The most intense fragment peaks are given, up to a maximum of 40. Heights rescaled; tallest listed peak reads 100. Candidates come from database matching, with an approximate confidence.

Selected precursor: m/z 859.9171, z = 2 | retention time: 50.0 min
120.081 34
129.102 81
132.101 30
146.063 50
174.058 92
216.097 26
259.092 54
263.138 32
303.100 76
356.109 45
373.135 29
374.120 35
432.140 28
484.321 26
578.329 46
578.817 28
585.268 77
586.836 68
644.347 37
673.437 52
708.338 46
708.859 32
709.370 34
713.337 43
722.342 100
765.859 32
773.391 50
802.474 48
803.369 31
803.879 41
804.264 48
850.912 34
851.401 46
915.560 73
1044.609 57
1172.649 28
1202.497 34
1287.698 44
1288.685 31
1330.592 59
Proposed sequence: [+42.0106]-MEEDQELERKISGL (high)
PTMs: acetylation on the N-terminus
Chemical formula: C71H119N19O28S
Calculated mass: 1717.8193 Da
Error: +0.2 ppm
Bonds covered: 13 of 13
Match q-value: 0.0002
Taxon: Homo sapiens
Annotation: y1 (132.101) | a1 (146.063) | b1 (174.058) | EE internal (259.092) | b2 (303.100) | EED-H2O internal (356.109) | EDQ internal (373.135) | EED internal (374.120) | b3 (432.140) | y10-NH3++ (578.329) | y10++ (586.836) | y11++ (644.347) | y6 (673.437) | y12++ (708.859) | b11-H2O++ (713.337) | b11++ (722.342) | b12++ (765.859) | y13++ (773.391) | y7 (802.474) | b6 (804.264) | precursor-H2O++ (850.912) | precursor-NH3++ (851.401) | y8 (915.560) | y9 (1044.609) | y10 (1172.649) | b9 (1202.497) | y11 (1287.698) | b10 (1330.592)

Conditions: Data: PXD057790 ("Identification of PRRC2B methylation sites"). Species of origin: Homo sapiens. The sample: strain: HEK 293T; extract: chymotrypsin digest. Cleaved with chymotrypsin. Instrument: Q Exactive (fragmentation by HCD).